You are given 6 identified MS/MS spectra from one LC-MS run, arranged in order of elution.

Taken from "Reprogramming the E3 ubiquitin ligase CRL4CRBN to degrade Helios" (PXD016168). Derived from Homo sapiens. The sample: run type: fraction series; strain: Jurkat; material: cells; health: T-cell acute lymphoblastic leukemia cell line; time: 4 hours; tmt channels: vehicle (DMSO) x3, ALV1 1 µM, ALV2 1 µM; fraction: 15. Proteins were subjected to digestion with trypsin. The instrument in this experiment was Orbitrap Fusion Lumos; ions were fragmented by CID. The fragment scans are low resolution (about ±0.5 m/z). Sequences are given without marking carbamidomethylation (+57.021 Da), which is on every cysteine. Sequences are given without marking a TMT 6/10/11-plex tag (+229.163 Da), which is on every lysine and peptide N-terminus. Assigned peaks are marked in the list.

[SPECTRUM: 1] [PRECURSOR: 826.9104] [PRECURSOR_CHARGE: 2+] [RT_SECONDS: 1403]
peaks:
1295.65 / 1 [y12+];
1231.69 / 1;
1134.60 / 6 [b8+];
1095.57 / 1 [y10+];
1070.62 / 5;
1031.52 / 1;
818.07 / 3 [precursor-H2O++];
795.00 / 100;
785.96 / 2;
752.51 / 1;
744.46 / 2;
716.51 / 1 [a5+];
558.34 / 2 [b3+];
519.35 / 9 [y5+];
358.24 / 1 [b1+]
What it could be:
  QAESVM[Oxidation]QDLGSSR - 90%

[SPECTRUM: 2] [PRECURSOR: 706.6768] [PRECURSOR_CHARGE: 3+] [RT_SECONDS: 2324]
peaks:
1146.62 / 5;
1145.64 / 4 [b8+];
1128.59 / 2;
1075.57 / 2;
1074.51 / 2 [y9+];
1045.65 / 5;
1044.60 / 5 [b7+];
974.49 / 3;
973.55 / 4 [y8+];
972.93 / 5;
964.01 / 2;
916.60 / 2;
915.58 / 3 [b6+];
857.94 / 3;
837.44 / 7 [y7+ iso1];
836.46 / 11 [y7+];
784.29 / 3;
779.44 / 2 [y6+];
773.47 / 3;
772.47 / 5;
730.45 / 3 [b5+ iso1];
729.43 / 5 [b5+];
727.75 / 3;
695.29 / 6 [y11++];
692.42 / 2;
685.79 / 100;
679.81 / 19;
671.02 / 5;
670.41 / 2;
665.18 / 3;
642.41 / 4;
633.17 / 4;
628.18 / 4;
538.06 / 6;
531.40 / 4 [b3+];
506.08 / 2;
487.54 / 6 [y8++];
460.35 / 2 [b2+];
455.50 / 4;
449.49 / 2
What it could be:
  TEAPTWETHGNLM[Oxidation]TER - 99%

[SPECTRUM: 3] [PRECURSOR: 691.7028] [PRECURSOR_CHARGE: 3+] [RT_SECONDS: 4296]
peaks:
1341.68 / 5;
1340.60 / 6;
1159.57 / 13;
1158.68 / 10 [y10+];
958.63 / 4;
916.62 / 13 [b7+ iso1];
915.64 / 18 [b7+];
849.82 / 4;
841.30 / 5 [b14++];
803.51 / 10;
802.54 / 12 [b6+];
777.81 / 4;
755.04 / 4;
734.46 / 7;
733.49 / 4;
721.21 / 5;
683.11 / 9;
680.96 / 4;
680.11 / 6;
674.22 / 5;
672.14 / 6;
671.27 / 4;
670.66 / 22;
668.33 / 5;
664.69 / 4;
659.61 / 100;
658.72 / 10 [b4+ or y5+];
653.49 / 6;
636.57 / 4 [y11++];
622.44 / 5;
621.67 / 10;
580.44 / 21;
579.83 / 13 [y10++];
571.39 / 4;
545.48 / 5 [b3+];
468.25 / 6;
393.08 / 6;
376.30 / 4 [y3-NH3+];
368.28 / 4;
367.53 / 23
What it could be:
  SVELSGLPSTSQQHFAR - 90%

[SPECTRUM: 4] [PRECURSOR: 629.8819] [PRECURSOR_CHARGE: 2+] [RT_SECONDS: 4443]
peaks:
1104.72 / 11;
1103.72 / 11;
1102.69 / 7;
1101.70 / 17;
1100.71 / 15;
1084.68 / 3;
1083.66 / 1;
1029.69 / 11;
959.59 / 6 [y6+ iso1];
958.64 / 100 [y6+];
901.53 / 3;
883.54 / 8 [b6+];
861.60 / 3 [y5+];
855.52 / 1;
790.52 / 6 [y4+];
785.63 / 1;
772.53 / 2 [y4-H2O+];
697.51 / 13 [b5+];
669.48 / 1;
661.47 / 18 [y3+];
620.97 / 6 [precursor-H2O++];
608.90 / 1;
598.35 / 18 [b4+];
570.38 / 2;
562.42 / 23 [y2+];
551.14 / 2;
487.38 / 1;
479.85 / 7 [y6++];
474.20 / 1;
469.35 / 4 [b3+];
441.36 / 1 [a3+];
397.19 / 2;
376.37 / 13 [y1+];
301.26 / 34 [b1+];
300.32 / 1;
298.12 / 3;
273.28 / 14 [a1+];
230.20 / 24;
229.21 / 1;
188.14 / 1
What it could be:
  APAEVWK - 99%

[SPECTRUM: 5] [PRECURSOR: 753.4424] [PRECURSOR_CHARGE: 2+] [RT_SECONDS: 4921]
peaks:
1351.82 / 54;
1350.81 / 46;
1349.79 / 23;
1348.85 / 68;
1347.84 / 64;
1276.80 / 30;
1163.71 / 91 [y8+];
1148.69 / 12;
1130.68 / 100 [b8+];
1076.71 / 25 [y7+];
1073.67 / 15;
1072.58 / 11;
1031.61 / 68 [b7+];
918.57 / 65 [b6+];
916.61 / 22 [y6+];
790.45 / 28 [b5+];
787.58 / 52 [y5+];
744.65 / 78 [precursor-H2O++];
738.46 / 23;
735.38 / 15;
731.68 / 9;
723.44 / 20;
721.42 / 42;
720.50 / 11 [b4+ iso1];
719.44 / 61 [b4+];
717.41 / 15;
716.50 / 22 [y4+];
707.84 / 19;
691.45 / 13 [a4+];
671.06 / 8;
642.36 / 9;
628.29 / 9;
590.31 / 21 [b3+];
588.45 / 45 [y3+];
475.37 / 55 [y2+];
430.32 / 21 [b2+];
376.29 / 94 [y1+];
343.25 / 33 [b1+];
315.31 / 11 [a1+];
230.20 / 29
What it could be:
  LSCEAQLVK - 99%

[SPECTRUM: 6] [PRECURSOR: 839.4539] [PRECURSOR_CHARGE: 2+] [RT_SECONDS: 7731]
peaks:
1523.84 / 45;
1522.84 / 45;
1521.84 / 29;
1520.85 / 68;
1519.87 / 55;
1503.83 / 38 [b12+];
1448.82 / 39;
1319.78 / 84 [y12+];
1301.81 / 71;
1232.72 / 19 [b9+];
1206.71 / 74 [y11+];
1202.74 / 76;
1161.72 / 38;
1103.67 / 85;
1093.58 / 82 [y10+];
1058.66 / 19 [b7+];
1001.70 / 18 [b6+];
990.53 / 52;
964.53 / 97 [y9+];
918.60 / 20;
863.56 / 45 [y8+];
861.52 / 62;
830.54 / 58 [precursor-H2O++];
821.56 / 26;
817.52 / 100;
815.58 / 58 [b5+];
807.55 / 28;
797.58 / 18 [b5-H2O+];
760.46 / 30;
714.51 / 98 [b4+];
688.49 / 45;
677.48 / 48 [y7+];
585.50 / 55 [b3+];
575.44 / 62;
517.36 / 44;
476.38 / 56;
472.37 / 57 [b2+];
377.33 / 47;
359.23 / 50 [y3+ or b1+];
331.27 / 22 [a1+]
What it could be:
  ELLETWGSSSAIR - 99%